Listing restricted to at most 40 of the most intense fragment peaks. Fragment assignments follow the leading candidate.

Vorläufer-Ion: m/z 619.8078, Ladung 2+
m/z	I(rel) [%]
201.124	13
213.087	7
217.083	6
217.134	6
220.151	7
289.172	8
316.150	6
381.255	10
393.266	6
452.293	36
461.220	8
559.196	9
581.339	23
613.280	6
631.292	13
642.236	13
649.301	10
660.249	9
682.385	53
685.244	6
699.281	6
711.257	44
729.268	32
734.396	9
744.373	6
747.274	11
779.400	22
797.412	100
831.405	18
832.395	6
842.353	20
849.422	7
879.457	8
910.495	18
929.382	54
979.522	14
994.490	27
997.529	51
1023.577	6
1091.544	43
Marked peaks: {"y3": 393.266, "y7": 879.457, "y8": 994.490, "y9": 1091.544, "a2": 217.134}
What it could be:
* FPDEDEILEK[Label:2H(4)] [80%]
* something unlisted [20%]
Observed mass: 1237.601 Da

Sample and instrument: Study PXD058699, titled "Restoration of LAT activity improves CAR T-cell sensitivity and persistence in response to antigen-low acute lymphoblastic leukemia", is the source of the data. Sample from Homo sapiens. The protease here was trypsin. Acquired on Q Exactive HF-X. Note that fragments of known charge are reported as if singly charged.